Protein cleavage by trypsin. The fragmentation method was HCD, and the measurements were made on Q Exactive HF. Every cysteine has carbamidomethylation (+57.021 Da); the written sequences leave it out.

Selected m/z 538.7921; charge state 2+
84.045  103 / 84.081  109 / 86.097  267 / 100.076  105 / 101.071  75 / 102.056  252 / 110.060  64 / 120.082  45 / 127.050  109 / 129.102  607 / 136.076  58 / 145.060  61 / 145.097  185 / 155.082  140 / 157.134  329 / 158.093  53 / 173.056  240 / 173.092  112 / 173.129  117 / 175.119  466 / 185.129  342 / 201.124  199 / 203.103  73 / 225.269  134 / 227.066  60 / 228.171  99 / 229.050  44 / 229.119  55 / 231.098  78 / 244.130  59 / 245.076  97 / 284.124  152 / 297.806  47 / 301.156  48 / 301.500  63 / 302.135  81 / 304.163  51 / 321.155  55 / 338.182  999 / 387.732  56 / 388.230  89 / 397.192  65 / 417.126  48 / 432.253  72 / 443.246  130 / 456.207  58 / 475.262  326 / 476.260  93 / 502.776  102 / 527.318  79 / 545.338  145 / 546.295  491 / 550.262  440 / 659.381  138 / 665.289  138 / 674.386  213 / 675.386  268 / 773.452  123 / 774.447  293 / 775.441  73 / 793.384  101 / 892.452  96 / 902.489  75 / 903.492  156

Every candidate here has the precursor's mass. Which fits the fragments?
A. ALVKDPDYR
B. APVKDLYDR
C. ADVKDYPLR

Option A: ALVKDPDYR. b and y ions matched to peaks: 9 for A, 1 for B and 1 for C.

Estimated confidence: firm
Interpreted peaks:
y1 175.12
y2 338.18
y4 550.26
y5 665.29
y6 793.38
y6^2+ 397.19
y7 892.45
b2 185.13
b5 527.32
y1-NH3 158.09
y2-NH3 321.16
a2 157.13
int KDPD 456.21
imm(K-NH3) 84.08
imm(L/I) 86.10
imm(Y) 136.08